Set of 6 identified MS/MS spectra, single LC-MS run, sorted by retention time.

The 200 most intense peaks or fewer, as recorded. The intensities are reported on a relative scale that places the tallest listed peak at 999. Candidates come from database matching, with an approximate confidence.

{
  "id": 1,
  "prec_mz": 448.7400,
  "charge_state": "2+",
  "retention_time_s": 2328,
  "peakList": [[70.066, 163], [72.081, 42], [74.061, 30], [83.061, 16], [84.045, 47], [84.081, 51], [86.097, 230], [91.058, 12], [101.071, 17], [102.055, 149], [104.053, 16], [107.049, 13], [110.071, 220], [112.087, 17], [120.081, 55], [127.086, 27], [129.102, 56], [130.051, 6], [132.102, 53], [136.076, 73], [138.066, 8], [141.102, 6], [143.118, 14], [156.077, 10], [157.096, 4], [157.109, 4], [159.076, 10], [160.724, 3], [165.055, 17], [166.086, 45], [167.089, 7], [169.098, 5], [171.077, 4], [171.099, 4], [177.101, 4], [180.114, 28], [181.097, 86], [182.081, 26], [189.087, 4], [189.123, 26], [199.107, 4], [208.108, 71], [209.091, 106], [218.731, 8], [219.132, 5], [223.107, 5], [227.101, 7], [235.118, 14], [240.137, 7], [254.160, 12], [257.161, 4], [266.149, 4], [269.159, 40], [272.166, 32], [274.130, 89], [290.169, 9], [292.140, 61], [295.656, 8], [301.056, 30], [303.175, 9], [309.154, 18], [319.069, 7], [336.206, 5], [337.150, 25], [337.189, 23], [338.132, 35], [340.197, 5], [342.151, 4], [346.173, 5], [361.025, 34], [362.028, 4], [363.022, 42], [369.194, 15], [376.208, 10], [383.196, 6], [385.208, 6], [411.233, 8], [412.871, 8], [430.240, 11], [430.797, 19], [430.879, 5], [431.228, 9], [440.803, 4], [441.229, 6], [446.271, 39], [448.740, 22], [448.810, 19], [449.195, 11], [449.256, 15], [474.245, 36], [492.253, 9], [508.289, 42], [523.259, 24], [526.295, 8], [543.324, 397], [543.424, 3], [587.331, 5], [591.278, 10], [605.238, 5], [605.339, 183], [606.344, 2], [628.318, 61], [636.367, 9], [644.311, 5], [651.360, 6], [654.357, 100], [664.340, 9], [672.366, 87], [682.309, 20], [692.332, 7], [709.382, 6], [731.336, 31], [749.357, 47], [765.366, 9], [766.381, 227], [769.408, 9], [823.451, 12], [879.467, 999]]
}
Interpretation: GPHPPAAHL
Probability correct: 98%
Monoisotopic mass: 895.4664 Da; Intensity explained: 26%; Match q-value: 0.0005; Source protein: T-box transcription factor TBX2 (TBX2, Q13207); Neutral mass: 895.465 Da; Residues the ladder does not order: G1-H3
Fragment matches: 70.066 immonium P, 86.097 immonium L/I, 110.071 immonium H, 127.086 a2, 132.102 y1, 266.149 int PPA, 269.159 y2, 274.130 b3-H2O, 292.140 b3, 303.175 y6++, 337.189 int PPAA, 340.197 y3, 383.196 b8++, 411.233 y4, 448.740 parent++, 474.245 int PPAAH, 508.289 y5, 605.339 y6, 606.344 y6 iso1, 628.318 b7

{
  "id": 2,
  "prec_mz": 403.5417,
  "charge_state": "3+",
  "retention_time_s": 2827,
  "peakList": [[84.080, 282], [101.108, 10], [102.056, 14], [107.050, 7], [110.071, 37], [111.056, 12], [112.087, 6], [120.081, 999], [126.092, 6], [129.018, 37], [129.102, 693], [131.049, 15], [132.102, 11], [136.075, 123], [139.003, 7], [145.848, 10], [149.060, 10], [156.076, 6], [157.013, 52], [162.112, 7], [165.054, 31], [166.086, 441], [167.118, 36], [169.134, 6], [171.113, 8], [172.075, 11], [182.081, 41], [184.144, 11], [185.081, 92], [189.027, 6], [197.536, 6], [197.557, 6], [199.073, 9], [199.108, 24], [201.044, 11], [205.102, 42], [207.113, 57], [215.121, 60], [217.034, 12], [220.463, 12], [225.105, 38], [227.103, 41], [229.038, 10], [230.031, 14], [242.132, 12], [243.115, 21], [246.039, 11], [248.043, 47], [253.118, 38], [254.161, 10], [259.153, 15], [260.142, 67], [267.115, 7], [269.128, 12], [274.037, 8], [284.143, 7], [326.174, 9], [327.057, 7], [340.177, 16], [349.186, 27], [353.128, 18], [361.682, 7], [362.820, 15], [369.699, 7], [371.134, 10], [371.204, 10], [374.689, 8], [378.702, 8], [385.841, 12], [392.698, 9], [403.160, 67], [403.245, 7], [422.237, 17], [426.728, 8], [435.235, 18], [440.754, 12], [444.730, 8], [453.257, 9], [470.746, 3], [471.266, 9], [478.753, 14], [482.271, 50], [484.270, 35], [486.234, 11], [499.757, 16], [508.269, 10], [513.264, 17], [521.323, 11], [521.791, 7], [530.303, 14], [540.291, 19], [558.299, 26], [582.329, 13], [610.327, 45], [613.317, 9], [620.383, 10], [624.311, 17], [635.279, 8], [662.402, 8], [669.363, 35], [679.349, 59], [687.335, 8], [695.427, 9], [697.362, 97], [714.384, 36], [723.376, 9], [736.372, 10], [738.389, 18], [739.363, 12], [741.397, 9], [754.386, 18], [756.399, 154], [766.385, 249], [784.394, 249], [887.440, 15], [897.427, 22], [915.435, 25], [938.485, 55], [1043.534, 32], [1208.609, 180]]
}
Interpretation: KMPEVRQSSF
Probability correct: 99%
Monoisotopic mass: 1207.6019 Da; Intensity explained: 44%; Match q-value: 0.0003; Source protein: Transportin-1 (TNPO1, Q92973); Neutral mass: 1207.603 Da; Residues the ladder does not order: K1-M2, P3-E4
Fragment matches: 84.080 immonium K-NH3, 101.108 a1, 102.056 immonium E, 112.087 immonium R-NH3, 120.081 immonium F, 166.086 y1, 242.132 b2-H2O, 243.115 b2-NH3, 253.118 y2, 260.142 b2, 371.204 b6++, 426.728 b7-NH3++, 435.235 b7++, 471.266 int VRQS, 478.753 b8++, 482.271 int PEVR, 486.234 b4, 513.264 b9-H2O++, 610.327 int PEVRQ, 624.311 y5, 697.362 int PEVRQS, 723.376 y6, 741.397 b6, 938.485 b8-H2O, 1043.534 b9, 1208.609 parent

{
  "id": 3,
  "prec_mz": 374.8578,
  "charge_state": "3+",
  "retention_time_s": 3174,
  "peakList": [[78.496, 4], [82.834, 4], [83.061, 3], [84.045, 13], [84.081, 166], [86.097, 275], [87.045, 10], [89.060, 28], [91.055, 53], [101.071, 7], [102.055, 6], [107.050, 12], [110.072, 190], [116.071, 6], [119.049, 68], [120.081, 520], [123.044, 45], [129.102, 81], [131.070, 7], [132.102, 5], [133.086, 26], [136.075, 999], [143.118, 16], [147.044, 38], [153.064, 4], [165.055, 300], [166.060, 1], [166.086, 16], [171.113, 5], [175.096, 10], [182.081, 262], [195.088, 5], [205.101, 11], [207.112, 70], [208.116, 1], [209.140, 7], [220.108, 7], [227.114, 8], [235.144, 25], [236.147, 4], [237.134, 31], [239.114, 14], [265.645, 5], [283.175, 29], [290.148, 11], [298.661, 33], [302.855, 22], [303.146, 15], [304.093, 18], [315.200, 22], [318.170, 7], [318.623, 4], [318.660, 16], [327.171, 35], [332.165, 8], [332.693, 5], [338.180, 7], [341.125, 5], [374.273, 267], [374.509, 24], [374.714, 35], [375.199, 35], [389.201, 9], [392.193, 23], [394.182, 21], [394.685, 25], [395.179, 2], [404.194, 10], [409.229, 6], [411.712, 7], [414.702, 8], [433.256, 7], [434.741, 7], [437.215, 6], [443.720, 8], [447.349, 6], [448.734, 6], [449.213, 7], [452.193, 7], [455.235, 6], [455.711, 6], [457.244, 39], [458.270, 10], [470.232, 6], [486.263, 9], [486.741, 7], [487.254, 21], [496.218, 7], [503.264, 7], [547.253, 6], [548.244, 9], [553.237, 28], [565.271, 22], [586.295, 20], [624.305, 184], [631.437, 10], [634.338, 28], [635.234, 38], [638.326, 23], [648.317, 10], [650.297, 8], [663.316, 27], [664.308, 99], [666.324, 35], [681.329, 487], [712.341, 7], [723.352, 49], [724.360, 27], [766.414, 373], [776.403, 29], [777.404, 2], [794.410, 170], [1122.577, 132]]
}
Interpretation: KTQEHGLFY
Probability correct: 99%
Monoisotopic mass: 1121.5506 Da; Intensity explained: 64%; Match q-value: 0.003; Source protein: Angiomotin-like protein 1 (AMOTL1, Q8IY63); Neutral mass: 1121.552 Da; Residues the ladder does not order: K1-E4
Fragment matches: 84.045 immonium E-H2O, 84.081 immonium K-NH3, 86.097 immonium L/I, 101.071 immonium Q, 102.055 immonium E, 110.072 immonium H, 120.081 immonium F, 136.075 immonium Y, 143.118 int GL-CO, 171.113 int GL, 182.081 y1, 195.088 int HG, 318.660 y5++, 332.165 b6-H2O++, 389.201 b7-NH3++, 437.215 int EHGL, 470.232 b4-NH3, 487.254 b4, 624.305 b5, 663.316 b6-H2O, 664.308 b6-NH3, 681.329 b6, 766.414 a7, 776.403 b7-H2O, 777.404 b7-H2O iso1, 794.410 b7

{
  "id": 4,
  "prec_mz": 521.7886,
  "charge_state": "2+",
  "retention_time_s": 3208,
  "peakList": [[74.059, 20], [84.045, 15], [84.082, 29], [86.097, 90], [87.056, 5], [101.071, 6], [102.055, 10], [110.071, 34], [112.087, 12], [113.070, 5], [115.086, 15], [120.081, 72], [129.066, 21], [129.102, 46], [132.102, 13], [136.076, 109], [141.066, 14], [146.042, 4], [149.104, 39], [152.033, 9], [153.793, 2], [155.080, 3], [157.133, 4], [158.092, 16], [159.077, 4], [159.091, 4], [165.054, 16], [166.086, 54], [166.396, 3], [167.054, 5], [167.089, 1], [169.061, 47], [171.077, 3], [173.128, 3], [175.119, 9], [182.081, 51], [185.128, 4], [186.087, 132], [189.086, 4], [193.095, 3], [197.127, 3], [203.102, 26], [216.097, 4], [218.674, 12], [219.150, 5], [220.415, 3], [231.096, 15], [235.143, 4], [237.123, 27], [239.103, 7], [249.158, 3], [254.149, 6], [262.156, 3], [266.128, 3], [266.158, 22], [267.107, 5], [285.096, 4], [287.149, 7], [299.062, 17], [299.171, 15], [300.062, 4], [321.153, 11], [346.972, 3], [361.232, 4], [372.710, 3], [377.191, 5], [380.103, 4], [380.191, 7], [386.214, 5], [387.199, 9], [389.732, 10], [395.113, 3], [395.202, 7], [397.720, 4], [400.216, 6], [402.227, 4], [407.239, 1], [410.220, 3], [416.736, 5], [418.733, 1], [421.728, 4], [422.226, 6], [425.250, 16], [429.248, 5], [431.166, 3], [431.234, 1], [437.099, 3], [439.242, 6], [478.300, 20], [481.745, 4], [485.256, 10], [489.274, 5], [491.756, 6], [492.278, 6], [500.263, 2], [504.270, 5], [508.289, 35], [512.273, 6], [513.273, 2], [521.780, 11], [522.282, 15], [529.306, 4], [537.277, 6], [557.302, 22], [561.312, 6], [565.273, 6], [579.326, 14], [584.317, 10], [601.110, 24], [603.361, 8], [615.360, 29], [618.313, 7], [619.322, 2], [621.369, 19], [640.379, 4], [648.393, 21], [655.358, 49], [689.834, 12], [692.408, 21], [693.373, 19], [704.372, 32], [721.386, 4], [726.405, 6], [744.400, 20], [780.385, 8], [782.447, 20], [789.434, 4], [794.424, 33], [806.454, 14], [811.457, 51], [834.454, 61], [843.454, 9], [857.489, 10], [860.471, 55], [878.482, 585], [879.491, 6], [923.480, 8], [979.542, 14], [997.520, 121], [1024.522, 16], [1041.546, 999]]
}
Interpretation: GQIEHKLAF
Probability correct: 99%
Monoisotopic mass: 1041.5607 Da; Intensity explained: 20%; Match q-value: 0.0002; Source protein: Lipid droplet-associated hydrolase (LDAH, Q9H6V9); Neutral mass: 1041.563 Da; Residues the ladder does not order: G1-Q2
Fragment matches: 84.045 immonium E-H2O, 84.082 immonium K-NH3, 86.097 immonium L/I, 101.071 immonium Q, 102.055 immonium E, 110.071 immonium H, 120.081 immonium F, 158.092 a2, 166.086 y1, 167.089 y1 iso1, 169.061 b2-NH3, 186.087 b2, 237.123 y2, 299.171 b3, 372.710 y6++, 429.248 y7++, 439.242 b8++, 478.300 y4, 537.277 a5, 565.273 b5, 615.360 y5, 693.373 b6, 744.400 y6, 806.454 b7, 857.489 y7, 860.471 b8-NH3

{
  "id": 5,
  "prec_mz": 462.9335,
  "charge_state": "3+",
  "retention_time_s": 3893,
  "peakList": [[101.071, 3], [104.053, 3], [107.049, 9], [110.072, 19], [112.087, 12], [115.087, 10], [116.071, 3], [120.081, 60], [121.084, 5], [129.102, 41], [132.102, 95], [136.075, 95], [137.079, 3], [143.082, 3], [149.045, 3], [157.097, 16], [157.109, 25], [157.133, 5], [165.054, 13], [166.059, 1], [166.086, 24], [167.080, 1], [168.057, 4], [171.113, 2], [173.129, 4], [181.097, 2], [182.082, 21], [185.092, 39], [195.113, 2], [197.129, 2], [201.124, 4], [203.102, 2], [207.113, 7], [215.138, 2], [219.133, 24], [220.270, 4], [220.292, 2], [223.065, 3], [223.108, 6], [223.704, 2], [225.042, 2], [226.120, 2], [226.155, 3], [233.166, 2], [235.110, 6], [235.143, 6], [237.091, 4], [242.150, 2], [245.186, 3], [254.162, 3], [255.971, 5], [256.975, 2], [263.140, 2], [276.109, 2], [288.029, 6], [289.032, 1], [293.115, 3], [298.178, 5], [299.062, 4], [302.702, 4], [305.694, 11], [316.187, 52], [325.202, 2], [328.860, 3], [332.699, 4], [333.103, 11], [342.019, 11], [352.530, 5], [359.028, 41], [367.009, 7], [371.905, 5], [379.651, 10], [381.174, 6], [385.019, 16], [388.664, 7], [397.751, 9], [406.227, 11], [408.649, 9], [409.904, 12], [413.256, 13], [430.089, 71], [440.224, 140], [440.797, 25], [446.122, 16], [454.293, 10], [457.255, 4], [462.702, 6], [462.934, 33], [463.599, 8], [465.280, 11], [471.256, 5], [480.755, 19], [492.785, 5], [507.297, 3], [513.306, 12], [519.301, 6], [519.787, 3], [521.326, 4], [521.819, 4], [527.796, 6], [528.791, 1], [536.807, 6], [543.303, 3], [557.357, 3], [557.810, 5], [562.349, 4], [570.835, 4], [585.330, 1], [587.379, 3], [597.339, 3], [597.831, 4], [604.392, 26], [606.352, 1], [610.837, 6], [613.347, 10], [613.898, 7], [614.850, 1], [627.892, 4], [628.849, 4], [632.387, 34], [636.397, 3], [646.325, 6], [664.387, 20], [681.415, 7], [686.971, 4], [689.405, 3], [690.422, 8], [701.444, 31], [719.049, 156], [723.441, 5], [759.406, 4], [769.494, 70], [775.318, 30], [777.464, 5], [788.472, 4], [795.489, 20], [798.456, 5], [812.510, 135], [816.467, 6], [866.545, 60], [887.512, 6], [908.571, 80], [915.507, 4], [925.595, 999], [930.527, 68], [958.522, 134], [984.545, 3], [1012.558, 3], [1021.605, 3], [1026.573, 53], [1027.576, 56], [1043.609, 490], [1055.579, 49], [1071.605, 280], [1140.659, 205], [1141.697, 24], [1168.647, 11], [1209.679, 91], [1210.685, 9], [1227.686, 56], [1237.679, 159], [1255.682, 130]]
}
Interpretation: RPADKRSFIPSL
Probability correct: 99%
Monoisotopic mass: 1385.7779 Da; Intensity explained: 41%; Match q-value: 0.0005; Source protein: Ribosome biogenesis protein BOP1 (BOP1, Q14137); Neutral mass: 1385.779 Da; Residues the ladder does not order: R1-P2, K5-S7
Fragment matches: 112.087 immonium R-NH3, 120.081 immonium F, 121.084 immonium F iso1, 132.102 y1, 201.124 y2-H2O, 219.133 y2, 254.162 b2, 298.178 y3-H2O, 316.187 y3, 325.202 b3, 406.227 b7++, 440.224 b4, 457.255 parent-NH3+++, 462.934 parent+++, 465.280 y8-H2O++, 471.256 b8-NH3++, 519.301 int KRSF, 527.796 b9-NH3++, 930.527 y8-NH3, 958.522 b8, 1043.609 a9, 1071.605 b9, 1140.659 a10, 1168.647 b10, 1227.686 a11, 1237.679 b11-H2O, 1255.682 b11

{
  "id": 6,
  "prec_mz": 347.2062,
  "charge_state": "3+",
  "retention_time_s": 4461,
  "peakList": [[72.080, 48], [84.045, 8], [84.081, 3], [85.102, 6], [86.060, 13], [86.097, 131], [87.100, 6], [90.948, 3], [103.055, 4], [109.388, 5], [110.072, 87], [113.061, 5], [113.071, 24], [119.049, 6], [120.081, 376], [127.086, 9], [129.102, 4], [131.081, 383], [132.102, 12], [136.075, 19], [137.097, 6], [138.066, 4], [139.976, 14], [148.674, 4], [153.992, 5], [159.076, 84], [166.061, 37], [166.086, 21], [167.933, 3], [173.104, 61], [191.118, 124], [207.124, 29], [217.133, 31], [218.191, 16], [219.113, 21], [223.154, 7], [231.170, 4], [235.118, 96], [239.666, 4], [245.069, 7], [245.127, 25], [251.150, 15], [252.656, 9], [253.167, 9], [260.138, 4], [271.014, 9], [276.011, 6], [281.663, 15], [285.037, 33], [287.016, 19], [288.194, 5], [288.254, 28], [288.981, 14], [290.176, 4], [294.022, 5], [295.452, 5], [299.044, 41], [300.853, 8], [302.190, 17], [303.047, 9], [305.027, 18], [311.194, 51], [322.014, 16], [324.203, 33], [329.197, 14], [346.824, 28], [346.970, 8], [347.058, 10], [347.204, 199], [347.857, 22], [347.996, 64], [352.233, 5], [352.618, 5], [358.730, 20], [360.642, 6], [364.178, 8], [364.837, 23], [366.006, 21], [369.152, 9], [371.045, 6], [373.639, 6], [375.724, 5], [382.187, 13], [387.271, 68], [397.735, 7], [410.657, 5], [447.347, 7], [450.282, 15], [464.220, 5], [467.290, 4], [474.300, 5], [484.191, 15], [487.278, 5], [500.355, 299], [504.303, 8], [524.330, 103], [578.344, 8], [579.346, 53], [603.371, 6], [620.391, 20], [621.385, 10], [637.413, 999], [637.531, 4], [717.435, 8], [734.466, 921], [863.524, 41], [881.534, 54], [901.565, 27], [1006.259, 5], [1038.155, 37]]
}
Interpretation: SAFPHLRVL
Probability correct: 99%
Monoisotopic mass: 1038.5974 Da; Intensity explained: 76%; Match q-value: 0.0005; Source protein: Peroxisomal N(1)-acetyl-spermine/spermidine oxidase (PAOX, Q6QHF9); Neutral mass: 1038.597 Da; Residues the ladder does not order: S1-A2
Fragment matches: 72.080 immonium V, 86.097 immonium L/I, 87.100 immonium L/I iso1, 110.072 immonium H, 120.081 immonium F, 131.081 a2, 132.102 y1, 159.076 b2, 191.118 int AF-CO, 207.124 int PH-CO, 217.133 int FP-CO, 219.113 int AF, 223.154 int HL-CO, 231.170 y2, 235.118 int PH, 245.127 int FP, 251.150 int HL, 347.204 parent+++, 382.187 int FPH, 387.271 y3, 500.355 y4, 504.303 int PHLR, 603.371 int PHLRV, 620.391 y5-NH3, 637.413 y5, 717.435 y6-NH3, 734.466 y6, 881.534 y7

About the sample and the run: The biological material was derived from Homo sapiens. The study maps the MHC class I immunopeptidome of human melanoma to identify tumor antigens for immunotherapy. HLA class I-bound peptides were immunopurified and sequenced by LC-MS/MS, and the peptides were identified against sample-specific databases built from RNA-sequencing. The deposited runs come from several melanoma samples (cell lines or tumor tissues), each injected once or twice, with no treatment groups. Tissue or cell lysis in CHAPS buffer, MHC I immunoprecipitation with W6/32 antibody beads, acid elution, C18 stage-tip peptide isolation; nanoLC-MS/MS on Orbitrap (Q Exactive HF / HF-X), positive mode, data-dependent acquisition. Sample details: extract: MHC class I immunoprecipitated peptides. Peptides analyzed as is, no protease digest.